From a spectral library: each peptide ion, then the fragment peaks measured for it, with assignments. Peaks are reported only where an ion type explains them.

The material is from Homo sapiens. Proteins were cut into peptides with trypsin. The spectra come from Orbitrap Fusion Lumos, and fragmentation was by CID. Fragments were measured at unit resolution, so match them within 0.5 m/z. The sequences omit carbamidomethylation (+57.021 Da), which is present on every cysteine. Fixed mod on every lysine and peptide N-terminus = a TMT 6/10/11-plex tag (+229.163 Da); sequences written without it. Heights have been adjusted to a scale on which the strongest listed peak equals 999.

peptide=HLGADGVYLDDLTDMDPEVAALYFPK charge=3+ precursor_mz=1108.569
peak 376.3 63 = y1; peak 473.4 397 = y2; peak 474.4 78 = y2 13C; peak 620.4 321 = y3; peak 621.4 80 = y3 13C
peak 682.5 70 = y10++; peak 723.4 126 = b5; peak 783.5 526 = y4; peak 784.5 186 = y4 13C; peak 858.1 222 = b14++
peak 896.6 238 = y5; peak 897.6 80 = y5 13C; peak 923.7 89 = b15++; peak 967.6 226 = y6; peak 968.6 117 = y6 13C
peak 981.2 793 = b16++; peak 1038.6 249 = y7; peak 1039.6 106 = y7 13C; peak 1094.2 74 = b18++; peak 1143.8 305 = b19++
peak 1179.3 429 = b20++; peak 1214.8 685 = b21++; peak 1271.4 999 = b22++; peak 1353.0 815 = b23++; peak 1363.8 192 = y10
peak 1364.8 160 = y10 13C; peak 1426.5 646 = b24++; peak 1478.8 66 = y11; peak 1960.8 111 = b16; peak 1961.9 150 = b16 13C
Chance of being right: 99%

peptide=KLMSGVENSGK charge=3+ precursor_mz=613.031
peak 376.3 153 = y1; peak 416.3 173 = b3++ or y2-NH3; peak 433.2 256 = y2; peak 460.3 101 = y7++ or b4++; peak 488.3 340 = b5++
peak 520.3 136 = y3; peak 538.0 397 = b6++; peak 602.3 999 = b7++; peak 607.3 977 = precursor-H2O+++; peak 634.3 316 = y4
peak 659.3 490 = b8++; peak 702.9 251 = b9++; peak 763.4 211 = y5; peak 831.4 82 = b3; peak 919.5 123 = y7
Chance of being right: 99%

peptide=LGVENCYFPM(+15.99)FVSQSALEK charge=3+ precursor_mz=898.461
peak 376.3 356 = y1; peak 487.4 131 = y2-H2O or y7-H2O++; peak 505.4 442 = y2; peak 506.4 106 = y2 13C; peak 618.4 562 = y3
peak 689.5 276 = y4; peak 690.5 119 = y4 13C; peak 729.1 92 = b10++; peak 732.6 119 = y11-H2O++; peak 741.7 663 = y11++
peak 776.5 272 = y5; peak 777.4 95 = y5 13C; peak 802.6 281 = b11++; peak 815.1 109 = y12++; peak 852.2 888 = b12++
peak 886.5 126 = y6-H2O or b13-H2O++; peak 959.8 157 = b14++; peak 991.6 322 = y7; peak 992.6 140 = y7 13C; peak 1003.2 556 = b15++
peak 1029.8 679 = b16-H2O++; peak 1038.7 147 = b16++; peak 1065.5 240 = b7; peak 1066.5 141 = b7 13C; peak 1095.3 584 = b17++
peak 1159.8 393 = b18++; peak 1212.6 999 = b8; peak 1213.6 632 = b8 13C; peak 1702.8 140 = b12; peak 1703.8 154 = b12 13C
Chance of being right: 99%

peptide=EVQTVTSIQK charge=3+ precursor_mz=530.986
peak 252.7 48 = y2++; peak 309.2 79 = y3++; peak 352.7 61 = y4++; peak 376.3 346 = y1; peak 384.8 257 = b5-H2O++
peak 393.8 263 = b5++; peak 403.3 88 = y5++; peak 430.4 72 = a2; peak 478.8 172 = b7-H2O++; peak 503.3 50 = y7++
peak 504.3 999 = y2; peak 505.3 149 = y2 13C; peak 535.4 142 = b8-H2O++; peak 544.3 323 = b8++; peak 617.4 128 = y3
peak 786.5 100 = b5; peak 887.5 80 = b6; peak 956.6 196 = b7-H2O
Chance of being right: 99%

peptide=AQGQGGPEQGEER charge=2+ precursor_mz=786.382
peak 304.1 265 = y2; peak 429.3 188 = b2; peak 486.2 160 = b3; peak 490.2 137 = y4; peak 586.4 155 = a4
peak 601.2 314 = y5-NH3; peak 614.4 451 = b4; peak 618.3 631 = y5; peak 671.4 447 = b5; peak 728.4 436 = b6
peak 777.6 999 = precursor-H2O++; peak 844.3 143 = y7; peak 901.4 334 = y8; peak 954.5 886 = b8; peak 958.5 423 = y9
peak 1082.5 289 = b9; peak 1143.5 226 = y11; peak 1254.6 147 = y12-NH3; peak 1268.7 782 = b11; peak 1397.7 410 = b12
Chance of being right: 99%